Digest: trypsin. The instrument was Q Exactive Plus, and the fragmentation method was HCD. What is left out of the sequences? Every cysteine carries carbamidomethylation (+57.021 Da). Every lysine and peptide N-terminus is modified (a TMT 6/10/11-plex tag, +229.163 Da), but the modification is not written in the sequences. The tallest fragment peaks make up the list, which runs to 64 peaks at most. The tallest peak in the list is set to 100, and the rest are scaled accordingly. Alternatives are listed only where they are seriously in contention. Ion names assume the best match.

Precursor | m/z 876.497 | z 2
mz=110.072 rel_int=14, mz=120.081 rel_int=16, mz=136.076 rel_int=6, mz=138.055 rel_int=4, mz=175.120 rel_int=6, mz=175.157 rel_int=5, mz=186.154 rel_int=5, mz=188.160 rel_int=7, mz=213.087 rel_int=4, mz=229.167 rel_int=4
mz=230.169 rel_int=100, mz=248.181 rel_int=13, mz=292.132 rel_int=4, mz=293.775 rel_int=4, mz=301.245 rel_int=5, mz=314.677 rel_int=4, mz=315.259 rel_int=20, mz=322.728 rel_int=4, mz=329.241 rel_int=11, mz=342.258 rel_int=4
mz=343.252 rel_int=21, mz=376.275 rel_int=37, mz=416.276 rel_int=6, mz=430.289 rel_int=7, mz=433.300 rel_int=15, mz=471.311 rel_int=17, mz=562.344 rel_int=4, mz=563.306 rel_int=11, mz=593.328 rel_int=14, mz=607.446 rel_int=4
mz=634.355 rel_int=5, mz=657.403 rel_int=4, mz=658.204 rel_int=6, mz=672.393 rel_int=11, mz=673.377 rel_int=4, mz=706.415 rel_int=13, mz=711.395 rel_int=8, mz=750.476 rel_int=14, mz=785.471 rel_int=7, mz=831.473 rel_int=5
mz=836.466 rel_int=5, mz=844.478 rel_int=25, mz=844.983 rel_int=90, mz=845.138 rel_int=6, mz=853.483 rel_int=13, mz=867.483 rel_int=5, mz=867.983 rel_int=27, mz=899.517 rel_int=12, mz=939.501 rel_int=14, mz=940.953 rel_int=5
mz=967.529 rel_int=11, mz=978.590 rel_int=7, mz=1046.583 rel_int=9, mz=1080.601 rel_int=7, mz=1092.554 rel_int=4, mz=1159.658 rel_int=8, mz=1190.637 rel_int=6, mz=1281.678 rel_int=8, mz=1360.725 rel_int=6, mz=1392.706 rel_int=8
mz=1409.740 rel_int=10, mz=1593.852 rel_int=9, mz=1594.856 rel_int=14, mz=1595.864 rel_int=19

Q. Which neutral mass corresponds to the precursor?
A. Mass (neutral) 1750.979 Da, computed as (m/z − 1.00728) × 2.

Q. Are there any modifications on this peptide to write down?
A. No, nothing to report.

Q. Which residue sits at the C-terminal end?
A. Lysine, K.

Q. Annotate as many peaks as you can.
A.
376.275  y1
433.300  y2
593.328  y3
706.415  y4
853.483  y5
967.529  y6
1080.601  y7
1281.678  y9
1409.740  y10
343.252  b1
471.311  b2
672.393  b4
785.471  b5
899.517  b6
1046.583  b7
1159.658  b8
416.276  y2-NH3
836.466  y5-NH3
1392.706  y10-NH3
315.259  a1
867.483  parent-H2O²⁺
867.983  parent-NH3²⁺
120.081  Imm-F
230.169  whole tag

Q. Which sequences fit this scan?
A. IQSNINFLCGK (confidence 0.99)

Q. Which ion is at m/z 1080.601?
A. m/z 1080.601 = y7; the last 7 residues (INFLCGK), charge 1+.